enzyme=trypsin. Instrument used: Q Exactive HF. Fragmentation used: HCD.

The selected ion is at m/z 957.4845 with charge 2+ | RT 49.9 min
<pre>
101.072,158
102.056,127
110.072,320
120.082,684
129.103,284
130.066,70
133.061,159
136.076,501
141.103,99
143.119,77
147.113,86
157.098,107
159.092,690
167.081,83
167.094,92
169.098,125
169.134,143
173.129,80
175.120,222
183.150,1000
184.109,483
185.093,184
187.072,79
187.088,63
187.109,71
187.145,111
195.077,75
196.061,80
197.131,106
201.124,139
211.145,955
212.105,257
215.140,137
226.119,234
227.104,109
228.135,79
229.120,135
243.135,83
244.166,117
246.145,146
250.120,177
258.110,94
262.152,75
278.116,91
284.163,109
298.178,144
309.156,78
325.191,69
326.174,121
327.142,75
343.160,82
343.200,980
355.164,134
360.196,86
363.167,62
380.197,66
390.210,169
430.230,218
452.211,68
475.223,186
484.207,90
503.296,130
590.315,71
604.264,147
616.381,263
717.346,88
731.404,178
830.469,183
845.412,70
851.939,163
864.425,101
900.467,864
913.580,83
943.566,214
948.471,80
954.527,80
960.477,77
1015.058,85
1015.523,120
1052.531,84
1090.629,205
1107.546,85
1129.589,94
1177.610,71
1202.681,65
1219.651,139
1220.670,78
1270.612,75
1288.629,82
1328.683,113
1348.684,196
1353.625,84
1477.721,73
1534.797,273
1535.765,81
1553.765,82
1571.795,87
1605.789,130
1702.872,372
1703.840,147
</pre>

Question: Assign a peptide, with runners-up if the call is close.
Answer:
1. NPPAGEEEFLVDLITNR (secure, 99%)

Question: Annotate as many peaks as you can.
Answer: 900.467 is y16++ | 120.082 is imm. F | 184.109 is a2 | 1702.872 is y15 | 1534.797 is y13 | 616.381 is y5 | 212.105 is b2 | 226.119 is PAG internal | 175.120 is y1 | 943.566 is y8 | 1090.629 is y9 | 830.469 is y7 | 731.404 is y6 | 390.210 is y3 | 851.939 is y15++ | 1219.651 is y10 | 355.164 is PAGE internal | 1605.789 is y14 | 503.296 is y4 | 102.056 is imm. E | 258.110 is AGE internal | 484.207 is PAGEE internal | 948.471 is precursor-H2O++ | 309.156 is b3 | 195.077 is b2-NH3 | 380.197 is b4 | 363.167 is b4-NH3

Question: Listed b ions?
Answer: b2, b3 and b4.

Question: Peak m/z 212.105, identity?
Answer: The annotation at m/z 212.105 is b2, which stands for the first 2 residues (NP), charge 1+.